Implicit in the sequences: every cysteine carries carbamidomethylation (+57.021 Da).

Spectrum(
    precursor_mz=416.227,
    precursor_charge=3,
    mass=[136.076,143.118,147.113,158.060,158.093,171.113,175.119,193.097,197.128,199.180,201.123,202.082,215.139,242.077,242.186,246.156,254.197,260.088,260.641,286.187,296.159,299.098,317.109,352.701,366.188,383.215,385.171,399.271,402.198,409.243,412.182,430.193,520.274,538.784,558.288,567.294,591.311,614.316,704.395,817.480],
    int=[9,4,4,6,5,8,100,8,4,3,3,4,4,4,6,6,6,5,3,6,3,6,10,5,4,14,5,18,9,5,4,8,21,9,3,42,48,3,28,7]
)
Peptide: IGGSDLIAHHAR (confidence 99%)
Modifications: none
Formula: C53H87N19O16
Theoretical neutral mass: 1245.6578 Da
Matched intensity: 80%
Protein match: Nibrin (NBN, O60934)
Taxon: Homo sapiens
Observed mass: 1245.659 Da
Termini: one end was not made by the enzyme
Residues the ladder does not order: G3-D5
Peak assignments: 175.119: y1; 246.156: y2; 383.215: y3; 520.274: y4; 260.641: y4^2; 591.311: y5; 296.159: y5^2; 704.395: y6; 352.701: y6^2; 817.480: y7; 409.243: y7^2; 538.784: y10^2; 567.294: y11^2; 171.113: b2; 430.193: b5; 158.093: y1-17; 366.188: y3-17; 558.288: y11-18^2; 412.182: b5-18; 143.118: a2; 402.198: a5; 202.082: GGS internal; 242.077: GSD-18 internal; 260.088: GSD internal; 317.109: GGSD internal

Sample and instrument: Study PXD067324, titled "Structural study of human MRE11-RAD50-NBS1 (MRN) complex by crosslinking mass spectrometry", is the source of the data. Biological source: Homo sapiens. The sample: material: purified recombinant MRN complex with ATM and DNA; strain: Expi293F (expression host); treatment: BS3 crosslinking with 80 bp dsDNA, ATP and ATM; extract: in-gel trypsin digest. The protease here was trypsin. Source instrument: Orbitrap Exploris 480. The software merged each recognised isotope cluster into one peak at charge 1.